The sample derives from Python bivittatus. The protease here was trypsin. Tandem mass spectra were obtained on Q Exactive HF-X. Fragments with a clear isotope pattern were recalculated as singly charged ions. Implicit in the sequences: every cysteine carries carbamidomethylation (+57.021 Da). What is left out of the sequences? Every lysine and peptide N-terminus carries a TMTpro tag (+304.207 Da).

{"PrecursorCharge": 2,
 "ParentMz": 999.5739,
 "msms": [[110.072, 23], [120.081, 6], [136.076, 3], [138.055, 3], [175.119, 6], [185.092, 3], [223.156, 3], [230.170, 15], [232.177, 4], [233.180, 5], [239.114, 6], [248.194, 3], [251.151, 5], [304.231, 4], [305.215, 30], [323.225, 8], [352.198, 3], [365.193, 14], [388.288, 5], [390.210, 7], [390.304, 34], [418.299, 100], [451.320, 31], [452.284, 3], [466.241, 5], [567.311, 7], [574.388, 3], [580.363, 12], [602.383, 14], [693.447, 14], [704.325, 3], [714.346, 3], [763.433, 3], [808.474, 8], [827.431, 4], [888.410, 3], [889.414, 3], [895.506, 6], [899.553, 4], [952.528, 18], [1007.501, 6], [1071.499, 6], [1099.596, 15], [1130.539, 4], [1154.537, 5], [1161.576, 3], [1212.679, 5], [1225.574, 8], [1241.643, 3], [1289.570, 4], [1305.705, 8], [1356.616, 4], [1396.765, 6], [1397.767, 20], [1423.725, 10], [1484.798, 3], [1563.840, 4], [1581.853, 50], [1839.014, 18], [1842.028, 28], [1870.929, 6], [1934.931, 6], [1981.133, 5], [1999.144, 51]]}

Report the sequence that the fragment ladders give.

For the precursor at m/z 999.5739 in charge state 2+, the neutral mass is 1997.133 Da.

Series: y; read from: C-terminus; start: water plus a proton (19.018):
y1 451.320: +432.302 = K(+304.21)
y2 580.363: +129.043 = E
y3 693.447: +113.084 = L/I
y4 808.474: +115.027 = D
y5 895.506: +87.032 = S
y6 952.528: +57.022 = G
y7 1099.596: +147.068 = F
y8 1212.679: +113.083 = L/I
y10 1396.765: +184.086 = a gap that could be P + S
Last y ion to MH+: 601.38 = a gap that this step does not resolve

In the b series, reading runs from the N-terminus and begins at a proton (1.007):
b1 418.299: +417.292 = L/I with the terminal +304.21
b3 602.383: +184.084 = a gap that could be P + S
b? 899.553: +297.170 = a gap that this step does not resolve
b? 1305.705: +406.152 = a gap that this step does not resolve
Between the last b ion and the whole peptide (MH+ - H2O): 674.42 = a gap that this step does not resolve

So far the sequence reads L<184.084><184.086>LFGSDLEK, with masses in place of the unread parts. L is written for L/I.

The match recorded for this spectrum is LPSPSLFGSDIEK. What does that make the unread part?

184.084 Da is PS, whose residues add up to 184.085.
184.086 Da is PS, whose residues add up to 184.085.
The peptide's calculated mass is 1997.133 Da.

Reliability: secure
Annotated peaks:
418.30: b1
390.30: a1
451.32: y1
305.22: intact tag
952.53: y6
1099.60: y7
693.45: y3
602.38: b3
580.36: y2
808.47: y4
1305.71: b10
120.08: F immonium
895.51: y5
1396.77: y10
1212.68: y8
899.55: b6
574.39: a3
185.09: PS internal